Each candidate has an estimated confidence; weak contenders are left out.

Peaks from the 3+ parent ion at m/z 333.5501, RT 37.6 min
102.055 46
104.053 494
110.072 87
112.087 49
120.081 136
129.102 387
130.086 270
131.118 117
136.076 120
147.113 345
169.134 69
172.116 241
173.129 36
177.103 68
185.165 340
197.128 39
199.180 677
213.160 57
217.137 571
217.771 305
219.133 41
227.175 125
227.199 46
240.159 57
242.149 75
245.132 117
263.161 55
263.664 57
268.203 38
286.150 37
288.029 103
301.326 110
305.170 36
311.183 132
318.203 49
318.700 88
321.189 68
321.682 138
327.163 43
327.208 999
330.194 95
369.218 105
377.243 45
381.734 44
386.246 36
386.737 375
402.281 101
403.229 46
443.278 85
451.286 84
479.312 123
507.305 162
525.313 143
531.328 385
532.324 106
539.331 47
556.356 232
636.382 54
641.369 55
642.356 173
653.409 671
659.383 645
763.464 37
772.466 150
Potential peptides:
#1 LILQERVK (0.95)
Matched intensity: 39%
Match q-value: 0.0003
Residues the ladder does not order: R6-V7
Peak labels:
* 102.055 = E immonium
* 112.087 = R-NH3 immonium
* 129.102 = y1-H2O
* 130.086 = y1-NH3
* 147.113 = y1
* 199.180 = a2
* 227.175 = b2
* 321.189 = y5-H2O++
* 321.682 = y5-NH3++
* 330.194 = y5++
* 386.737 = y6++
* 402.281 = y3
* 443.278 = y7++
* 451.286 = b4-NH3
* 531.328 = y4
* 641.369 = y5-H2O
* 642.356 = y5-NH3
* 659.383 = y5
* 772.466 = y6

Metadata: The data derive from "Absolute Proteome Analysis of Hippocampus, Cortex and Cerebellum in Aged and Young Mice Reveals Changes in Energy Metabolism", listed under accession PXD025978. Species of origin: Mus musculus. Sample details: strain: C57BL/10J; extract: SDS lysate, MED FASP LysC and trypsin digest. The digestion used trypsin. MS instrument: Q Exactive HF | fragmentation: HCD.